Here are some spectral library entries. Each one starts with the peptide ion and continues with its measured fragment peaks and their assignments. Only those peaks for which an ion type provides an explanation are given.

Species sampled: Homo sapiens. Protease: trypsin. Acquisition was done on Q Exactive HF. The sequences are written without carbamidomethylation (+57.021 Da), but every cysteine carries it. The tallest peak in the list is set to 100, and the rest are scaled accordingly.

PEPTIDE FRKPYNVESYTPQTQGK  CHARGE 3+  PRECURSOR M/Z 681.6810
186.123 9 y2-H2O
204.134 12 y2
214.118 2 int. NV
223.108 3 int. SY-CO
226.119 8 int. PQ
229.116 2 int. VE
251.102 2 int. SY
287.148 9 b2-NH3
304.176 8 b2
309.155 3 int. TPQ-H2O
315.167 3 y3-NH3
327.166 4 int. TPQ
329.679 3 y6^2
332.192 9 y3
380.204 3 y7^2
395.205 9 b6-NH3^2
432.271 3 b3
433.238 17 y4
444.741 3 b7-NH3^2
453.253 8 b7^2
455.225 4 int. PQTQ
561.295 4 y5
658.351 100 y6
692.382 7 b5
759.396 34 y7
789.400 3 b6-NH3
806.427 12 b6
904.448 3 y8-H2O
922.462 22 y8
991.490 4 y9-H2O
992.477 3 y9-NH3
1009.493 44 y9
1034.541 7 b8
1103.549 3 b9-H2O
1120.523 8 y10-H2O
1138.532 24 y10
1284.626 3 b10
1357.679 3 a11
1385.682 3 b11
Estimated confidence: 0.99